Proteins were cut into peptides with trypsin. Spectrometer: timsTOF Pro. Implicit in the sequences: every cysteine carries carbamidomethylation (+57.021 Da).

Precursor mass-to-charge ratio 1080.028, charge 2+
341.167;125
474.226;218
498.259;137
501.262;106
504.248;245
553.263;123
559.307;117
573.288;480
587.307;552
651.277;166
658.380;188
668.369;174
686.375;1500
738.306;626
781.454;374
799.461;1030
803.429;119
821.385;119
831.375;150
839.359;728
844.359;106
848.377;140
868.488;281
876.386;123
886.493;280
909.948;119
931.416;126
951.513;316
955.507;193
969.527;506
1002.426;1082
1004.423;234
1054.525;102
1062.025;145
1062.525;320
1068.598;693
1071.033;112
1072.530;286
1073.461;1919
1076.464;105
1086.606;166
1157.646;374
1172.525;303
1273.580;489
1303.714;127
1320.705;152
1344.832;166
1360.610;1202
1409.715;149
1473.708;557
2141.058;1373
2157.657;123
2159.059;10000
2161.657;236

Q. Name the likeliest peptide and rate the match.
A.
1. LIDSSAVLSTVAYTSM[Oxidation]QDGGK	99%

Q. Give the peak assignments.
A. {"498.259": "b5-H2O+", "504.248": "y5+", "559.307": "a6+", "587.307": "b6+", "651.277": "y6+", "658.380": "a7+", "668.369": "b7-H2O+", "686.375": "b7+", "738.306": "y7+", "781.454": "b8-H2O+", "799.461": "b8+", "839.359": "y8+", "868.488": "b9-H2O+", "886.493": "b9+", "969.527": "b10-H2O+", "1002.426": "y9+", "1068.598": "b11-H2O+", "1071.033": "prec-H2O++", "1073.461": "y10+", "1086.606": "b11+", "1157.646": "b12+", "1172.525": "y11+", "1273.580": "y12+", "1320.705": "b13+", "1360.610": "y13+", "1473.708": "y14+", "2159.059": "prec+"}

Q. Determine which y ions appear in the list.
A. y5, y6, y7, y8, y9, y10, y11, y12, y13 and y14.

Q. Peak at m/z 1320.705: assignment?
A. For m/z 1320.705, the assignment is b13+: the first 13 residues (LIDSSAVLSTVAY), charge 1+.

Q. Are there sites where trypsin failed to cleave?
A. No site was missed.